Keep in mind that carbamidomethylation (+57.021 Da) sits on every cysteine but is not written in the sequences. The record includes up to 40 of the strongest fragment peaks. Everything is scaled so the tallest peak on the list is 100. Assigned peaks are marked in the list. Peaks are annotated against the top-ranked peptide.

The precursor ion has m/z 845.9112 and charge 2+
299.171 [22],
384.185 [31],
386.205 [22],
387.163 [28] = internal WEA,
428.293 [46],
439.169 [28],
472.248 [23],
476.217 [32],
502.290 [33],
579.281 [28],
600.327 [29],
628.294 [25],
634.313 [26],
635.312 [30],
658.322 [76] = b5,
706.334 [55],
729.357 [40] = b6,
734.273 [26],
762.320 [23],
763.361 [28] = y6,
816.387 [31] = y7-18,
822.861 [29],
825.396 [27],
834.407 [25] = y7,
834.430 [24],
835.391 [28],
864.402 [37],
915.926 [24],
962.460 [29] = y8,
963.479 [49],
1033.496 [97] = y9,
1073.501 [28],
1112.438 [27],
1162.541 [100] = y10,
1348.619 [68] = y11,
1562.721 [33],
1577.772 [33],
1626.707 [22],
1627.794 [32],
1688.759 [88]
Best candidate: TQLWEAQAEMENIK
Chance of being right: 99%
Also possible: none in contention
Monoisotopic mass: 1689.8032 Da; Precursor mass error: +2.7 ppm; Share of listed intensity explained: 35%; Cleavages seen: 6 of 13; From protein: Rab GTPase-binding effector protein 1 (Rabep1, O35551); Stretches of unproven order: T1-L3, E9-K14

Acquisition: The sample analysed here came from Mus musculus. Recorded for this sample: material: sperm from caudal epididymis; time: 8 weeks old; multiplexed genotypes: Tmem232 knockout and wild type. The digestion used trypsin. For these measurements the instrument was timsTOF Pro. Note that fragments of known charge are reported as if singly charged.